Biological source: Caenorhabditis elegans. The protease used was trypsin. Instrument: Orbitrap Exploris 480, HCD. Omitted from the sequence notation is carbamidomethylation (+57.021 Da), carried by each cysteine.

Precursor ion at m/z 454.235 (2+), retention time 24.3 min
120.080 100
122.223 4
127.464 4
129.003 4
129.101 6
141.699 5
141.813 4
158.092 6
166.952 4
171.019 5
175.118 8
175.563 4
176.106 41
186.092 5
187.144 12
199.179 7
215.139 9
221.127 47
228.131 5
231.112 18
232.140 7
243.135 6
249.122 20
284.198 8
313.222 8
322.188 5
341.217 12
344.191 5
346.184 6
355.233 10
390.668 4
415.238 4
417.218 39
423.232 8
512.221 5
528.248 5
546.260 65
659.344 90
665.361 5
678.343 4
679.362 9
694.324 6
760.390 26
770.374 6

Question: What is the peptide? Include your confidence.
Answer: FTLEANGR - high

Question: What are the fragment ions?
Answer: {"imm. F": 120.080, "y1-NH3": 158.092, "y1": 175.118, "internal TL-CO": 187.144, "internal TL": 215.139, "a2": 221.127, "b2-H2O": 231.112, "y2": 232.140, "internal LE": 243.135, "b2": 249.122, "b3-H2O": 344.191, "y3": 346.184, "y4": 417.218, "y5-H2O": 528.248, "y5": 546.260, "y6": 659.344, "y7": 760.390}

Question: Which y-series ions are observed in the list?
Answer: y1, y2, y3, y4, y5, y6 and y7.

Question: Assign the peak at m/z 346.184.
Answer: The annotation at m/z 346.184 is y3, which stands for the last 3 residues (NGR), charge 1+.